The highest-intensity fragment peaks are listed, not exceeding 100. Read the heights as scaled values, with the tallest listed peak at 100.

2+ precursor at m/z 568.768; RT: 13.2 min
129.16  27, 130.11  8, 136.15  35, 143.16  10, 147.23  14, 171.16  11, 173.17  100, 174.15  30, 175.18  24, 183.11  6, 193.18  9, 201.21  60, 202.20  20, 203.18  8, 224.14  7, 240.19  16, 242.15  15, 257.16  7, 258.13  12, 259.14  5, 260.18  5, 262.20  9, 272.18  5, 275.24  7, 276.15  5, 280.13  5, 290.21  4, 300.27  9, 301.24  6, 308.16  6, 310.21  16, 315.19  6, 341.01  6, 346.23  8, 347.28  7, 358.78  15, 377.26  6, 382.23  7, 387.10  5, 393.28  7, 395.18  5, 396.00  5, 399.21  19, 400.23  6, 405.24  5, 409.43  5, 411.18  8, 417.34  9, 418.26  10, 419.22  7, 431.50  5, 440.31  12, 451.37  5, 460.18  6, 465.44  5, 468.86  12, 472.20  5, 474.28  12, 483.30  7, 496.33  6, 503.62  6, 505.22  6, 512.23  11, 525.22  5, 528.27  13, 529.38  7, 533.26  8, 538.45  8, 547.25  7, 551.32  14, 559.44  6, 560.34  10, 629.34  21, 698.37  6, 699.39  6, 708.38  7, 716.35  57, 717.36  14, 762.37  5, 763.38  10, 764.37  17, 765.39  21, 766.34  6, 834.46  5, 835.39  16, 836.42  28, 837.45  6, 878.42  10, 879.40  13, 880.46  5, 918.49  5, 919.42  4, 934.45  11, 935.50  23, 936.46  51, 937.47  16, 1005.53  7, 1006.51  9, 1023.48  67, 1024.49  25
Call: ISGYSTEHSR, secure
Monoisotopic mass: 1135.5258 Da
Explained intensity: 52%
Backbone bonds with an ion: 9 of 9
Organism: Homo sapiens
Observed mass: 1135.521 Da
Order not fixed by the main ion series: none
Labelled peaks:
* 136.15 = immonium Y
* 173.17 = a2
* 175.18 = y1
* 183.11 = b2-H2O
* 201.21 = b2
* 240.19 = b3-H2O
* 258.13 = b3
* 262.20 = y2
* 315.19 = y5 2+
* 358.78 = y6 2+
* 382.23 = y3-NH3
* 393.28 = a4
* 399.21 = y3
* 400.23 = y3 isotope
* 440.31 = y7 2+
* 468.86 = y8 2+
* 512.23 = y9 2+
* 528.27 = y4
* 629.34 = y5
* 698.37 = y6-H2O
* 699.39 = y6-NH3
* 716.35 = y6
* 717.36 = y6 isotope
* 879.40 = y7
* 880.46 = y7 isotope
* 918.49 = y8-H2O
* 934.45 = a9
* 936.46 = y8
* 937.47 = y8 isotope
* 1005.53 = y9-H2O
* 1023.48 = y9
* 1024.49 = y9 isotope

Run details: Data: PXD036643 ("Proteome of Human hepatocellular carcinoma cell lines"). Taxonomy: Homo sapiens. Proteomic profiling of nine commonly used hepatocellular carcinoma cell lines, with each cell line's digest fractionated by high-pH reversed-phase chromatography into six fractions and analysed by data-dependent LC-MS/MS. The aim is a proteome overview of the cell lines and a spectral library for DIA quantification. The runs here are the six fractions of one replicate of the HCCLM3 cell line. Sample conditions: run type: fraction series; strain: HCCLM3; material: cultured cells; health: hepatocellular carcinoma; medium: DMEM with 10% fetal bovine serum; extract: whole-cell lysate tryptic peptides, high-pH reversed-phase fractionated; fraction: 1. The proteins underwent trypsin digestion. Instrument = Q Exactive HF; fragmentation = HCD. Expect fragment mass errors of up to 0.5 m/z.